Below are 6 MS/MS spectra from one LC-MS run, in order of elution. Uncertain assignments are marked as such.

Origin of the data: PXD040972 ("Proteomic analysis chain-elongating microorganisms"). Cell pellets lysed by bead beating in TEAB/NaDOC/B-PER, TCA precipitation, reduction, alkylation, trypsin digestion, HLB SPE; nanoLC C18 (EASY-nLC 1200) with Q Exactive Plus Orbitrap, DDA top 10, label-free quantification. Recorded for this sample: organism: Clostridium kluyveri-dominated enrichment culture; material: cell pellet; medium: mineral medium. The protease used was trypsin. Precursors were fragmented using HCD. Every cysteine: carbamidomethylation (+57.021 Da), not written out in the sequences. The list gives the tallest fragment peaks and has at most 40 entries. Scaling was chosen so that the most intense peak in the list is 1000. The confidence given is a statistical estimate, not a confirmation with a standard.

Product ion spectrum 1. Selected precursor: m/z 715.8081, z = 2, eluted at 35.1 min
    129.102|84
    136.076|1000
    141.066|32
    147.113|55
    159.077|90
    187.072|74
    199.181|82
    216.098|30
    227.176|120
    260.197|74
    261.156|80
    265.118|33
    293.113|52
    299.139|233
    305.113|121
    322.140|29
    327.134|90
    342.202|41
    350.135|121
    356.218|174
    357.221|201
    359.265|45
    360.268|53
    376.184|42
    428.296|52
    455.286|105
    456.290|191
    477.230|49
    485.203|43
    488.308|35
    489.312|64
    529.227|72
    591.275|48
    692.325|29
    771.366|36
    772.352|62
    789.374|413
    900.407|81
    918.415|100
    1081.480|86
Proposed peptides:
1) N[Deamidated]AYYEPTNTDNK [0.98]
Matched peaks:
    129.102|84 [y1-H2O]
    136.076|1000 [Imm-Y]
    141.066|32 [?]
    147.113|55 [y1]
    159.077|90 [a2]
    187.072|74 [b2]
    199.181|82 [?]
    216.098|30 [TN internal]
    227.176|120 [?]
    260.197|74 [?]
    261.156|80 [y2]
    265.118|33 [YE-CO internal]
    293.113|52 [YE internal]
    299.139|233 [YY-CO internal]
    305.113|121 [?]
    322.140|29 [a3]
    327.134|90 [YY internal]
    342.202|41 [?]
    350.135|121 [b3]
    356.218|174 [?]
    357.221|201 [?]
    359.265|45 [?]
    360.268|53 [?]
    376.184|42 [y3]
    428.296|52 [?]
    455.286|105 [?]
    456.290|191 [?]
    477.230|49 [y4]
    485.203|43 [?]
    488.308|35 [?]
    489.312|64 [?]
    529.227|72 [PTNTD internal]
    591.275|48 [y5]
    692.325|29 [y6]
    771.366|36 [y7-H2O]
    772.352|62 [y7-NH3]
    789.374|413 [y7]
    900.407|81 [y8-H2O]
    918.415|100 [y8]
    1081.480|86 [y9]

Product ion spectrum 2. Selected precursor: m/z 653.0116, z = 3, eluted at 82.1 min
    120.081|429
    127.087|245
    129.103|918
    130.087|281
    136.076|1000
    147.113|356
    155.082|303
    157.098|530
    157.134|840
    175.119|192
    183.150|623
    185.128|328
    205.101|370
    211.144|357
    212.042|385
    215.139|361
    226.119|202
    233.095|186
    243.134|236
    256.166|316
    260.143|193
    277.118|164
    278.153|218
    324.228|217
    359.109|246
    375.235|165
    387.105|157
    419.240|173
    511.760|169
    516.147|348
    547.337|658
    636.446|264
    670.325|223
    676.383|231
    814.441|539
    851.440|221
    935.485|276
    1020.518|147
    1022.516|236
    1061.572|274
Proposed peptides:
1) AIGPICQGFAKPINDLSR [0.60]
Matched peaks:
    120.081|429 [Imm-F]
    127.087|245 [?]
    129.103|918 [?]
    130.087|281 [?]
    136.076|1000 [?]
    147.113|356 [?]
    155.082|303 [?]
    157.098|530 [?]
    157.134|840 [a2]
    175.119|192 [y1]
    183.150|623 [?]
    185.128|328 [b2]
    205.101|370 [?]
    211.144|357 [?]
    212.042|385 [?]
    215.139|361 [?]
    226.119|202 [?]
    233.095|186 [?]
    243.134|236 [?]
    256.166|316 [?]
    260.143|193 [?]
    277.118|164 [?]
    278.153|218 [?]
    324.228|217 [?]
    359.109|246 [?]
    375.235|165 [y3]
    387.105|157 [?]
    419.240|173 [?]
    511.760|169 [?]
    516.147|348 [?]
    547.337|658 [?]
    636.446|264 [?]
    670.325|223 [?]
    676.383|231 [?]
    814.441|539 [y7]
    851.440|221 [?]
    935.485|276 [?]
    1020.518|147 [?]
    1022.516|236 [?]
    1061.572|274 [?]

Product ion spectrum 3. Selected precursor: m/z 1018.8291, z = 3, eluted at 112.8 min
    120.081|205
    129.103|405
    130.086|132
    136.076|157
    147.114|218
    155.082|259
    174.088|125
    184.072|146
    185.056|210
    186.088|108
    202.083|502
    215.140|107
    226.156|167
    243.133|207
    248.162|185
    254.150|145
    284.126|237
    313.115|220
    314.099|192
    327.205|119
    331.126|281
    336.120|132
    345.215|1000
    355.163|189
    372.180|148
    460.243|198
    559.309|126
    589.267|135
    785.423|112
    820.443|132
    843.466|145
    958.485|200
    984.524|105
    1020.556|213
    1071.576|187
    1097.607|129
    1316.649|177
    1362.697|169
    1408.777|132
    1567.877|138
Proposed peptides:
1) NSEPGVGYDVLTDKYVNMIDNGIVDPTK picked at isotope +1 [0.90]
Matched peaks:
    120.081|205 [?]
    129.103|405 [y1-H2O]
    130.086|132 [y1-NH3]
    136.076|157 [Imm-Y]
    147.114|218 [y1]
    155.082|259 [PG internal]
    174.088|125 [a2]
    184.072|146 [b2-H2O]
    185.056|210 [b2-NH3]
    186.088|108 [?]
    202.083|502 [b2]
    215.140|107 [LT internal]
    226.156|167 [?]
    243.133|207 [?]
    248.162|185 [y2]
    254.150|145 [PGV internal]
    284.126|237 [EPG internal]
    313.115|220 [b3-H2O]
    314.099|192 [b3-NH3]
    327.205|119 [y3-H2O]
    331.126|281 [b3]
    336.120|132 [GYD internal]
    345.215|1000 [y3]
    355.163|189 [?]
    372.180|148 [?]
    460.243|198 [y4]
    559.309|126 [y5]
    589.267|135 [PGVGYD internal]
    785.423|112 [?]
    820.443|132 [?]
    843.466|145 [y8]
    958.485|200 [y9]
    984.524|105 [?]
    1020.556|213 [?]
    1071.576|187 [y10]
    1097.607|129 [?]
    1316.649|177 [y12]
    1362.697|169 [?]
    1408.777|132 [?]
    1567.877|138 [?]

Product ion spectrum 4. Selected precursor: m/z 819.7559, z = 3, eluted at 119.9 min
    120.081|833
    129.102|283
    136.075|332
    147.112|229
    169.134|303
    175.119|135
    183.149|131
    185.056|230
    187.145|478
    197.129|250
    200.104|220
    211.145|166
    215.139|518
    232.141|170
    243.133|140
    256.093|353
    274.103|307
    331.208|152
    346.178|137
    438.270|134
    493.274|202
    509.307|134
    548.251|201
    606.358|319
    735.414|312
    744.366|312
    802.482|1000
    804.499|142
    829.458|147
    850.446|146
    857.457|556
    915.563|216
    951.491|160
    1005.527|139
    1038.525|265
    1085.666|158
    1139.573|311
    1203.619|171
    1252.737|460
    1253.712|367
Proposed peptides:
1) REDFPVIFAQLTSTDGSFLVGR picked at isotope +2 [0.95]
Matched peaks:
    120.081|833 [Imm-F]
    129.102|283 [?]
    136.075|332 [?]
    147.112|229 [?]
    169.134|303 [?]
    175.119|135 [y1]
    183.149|131 [?]
    185.056|230 [?]
    187.145|478 [?]
    197.129|250 [?]
    200.104|220 [?]
    211.145|166 [?]
    215.139|518 [?]
    232.141|170 [y2]
    243.133|140 [?]
    256.093|353 [TDG-H2O internal]
    274.103|307 [TDG internal]
    331.208|152 [y3]
    346.178|137 [?]
    438.270|134 [?]
    493.274|202 [?]
    509.307|134 [?]
    548.251|201 [b4]
    606.358|319 [?]
    735.414|312 [y7]
    744.366|312 [b6]
    802.482|1000 [?]
    804.499|142 [?]
    829.458|147 [a7]
    850.446|146 [y8]
    857.457|556 [b7]
    915.563|216 [?]
    951.491|160 [y9]
    1005.527|139 [?]
    1038.525|265 [y10]
    1085.666|158 [?]
    1139.573|311 [y11]
    1203.619|171 [b10]
    1252.737|460 [?]
    1253.712|367 [?]

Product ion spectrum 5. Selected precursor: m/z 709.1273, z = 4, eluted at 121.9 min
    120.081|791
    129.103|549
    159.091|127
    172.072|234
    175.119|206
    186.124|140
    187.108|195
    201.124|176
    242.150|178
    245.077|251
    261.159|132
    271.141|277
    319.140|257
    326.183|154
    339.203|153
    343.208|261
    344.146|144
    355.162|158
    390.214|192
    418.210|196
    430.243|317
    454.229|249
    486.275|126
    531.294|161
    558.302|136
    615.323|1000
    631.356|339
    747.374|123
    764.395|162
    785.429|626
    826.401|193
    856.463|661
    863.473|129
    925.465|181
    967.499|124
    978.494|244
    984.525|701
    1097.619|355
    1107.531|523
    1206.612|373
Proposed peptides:
1) AN[Ammonia-loss]VKPEQIDEVIFGNVIQAGLGQSPAR [0.60]
2) ANVKPEQ[Ammonia-loss]IDEVIFGNVIQAGLGQSPAR [0.05]
The peaks do not settle the modification site.
Matched peaks for the first candidate:
    120.081|791 [Imm-F]
    129.103|549 [?]
    159.091|127 [?]
    172.072|234 [GN internal]
    175.119|206 [y1]
    186.124|140 [?]
    187.108|195 [?]
    201.124|176 [?]
    242.150|178 [QI internal]
    245.077|251 [DE internal]
    261.159|132 [IF internal]
    271.141|277 [y5-NH3^2]
    319.140|257 [FGN internal]
    326.183|154 [y3-NH3]
    339.203|153 [?]
    343.208|261 [y3]
    344.146|144 [DEV internal]
    355.162|158 [PEQ internal]
    390.214|192 [?]
    418.210|196 [FGNV internal]
    430.243|317 [y4]
    454.229|249 [?]
    486.275|126 [?]
    531.294|161 [?]
    558.302|136 [y5]
    615.323|1000 [y6]
    631.356|339 [?]
    747.374|123 [?]
    764.395|162 [?]
    785.429|626 [y8]
    826.401|193 [?]
    856.463|661 [y9]
    863.473|129 [b8]
    925.465|181 [?]
    967.499|124 [y10-NH3]
    978.494|244 [b9]
    984.525|701 [y10]
    1097.619|355 [y11]
    1107.531|523 [b10]
    1206.612|373 [b11]

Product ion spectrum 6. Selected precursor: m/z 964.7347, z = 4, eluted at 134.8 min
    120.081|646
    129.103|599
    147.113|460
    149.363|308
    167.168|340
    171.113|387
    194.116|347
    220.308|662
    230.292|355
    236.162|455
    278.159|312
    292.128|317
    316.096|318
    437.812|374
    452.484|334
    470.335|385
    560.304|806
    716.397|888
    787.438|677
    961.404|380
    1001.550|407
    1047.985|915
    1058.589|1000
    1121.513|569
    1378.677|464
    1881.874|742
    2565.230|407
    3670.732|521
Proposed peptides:
1) HYETTAEEILEDLQHVDAFVAGVGTAGTLAGVGENLK picked at isotope +1 [0.90]
Matched peaks:
    120.081|646 [Imm-F]
    129.103|599 [y1-H2O]
    147.113|460 [y1]
    149.363|308 [?]
    167.168|340 [?]
    171.113|387 [VA internal]
    194.116|347 [?]
    220.308|662 [?]
    230.292|355 [?]
    236.162|455 [?]
    278.159|312 [?]
    292.128|317 [?]
    316.096|318 [?]
    437.812|374 [?]
    452.484|334 [?]
    470.335|385 [?]
    560.304|806 [y5]
    716.397|888 [y7]
    787.438|677 [y8]
    961.404|380 [b8]
    1001.550|407 [y10]
    1047.985|915 [b18^2]
    1058.589|1000 [y11]
    1121.513|569 [b19^2]
    1378.677|464 [?]
    1881.874|742 [?]
    2565.230|407 [?]
    3670.732|521 [?]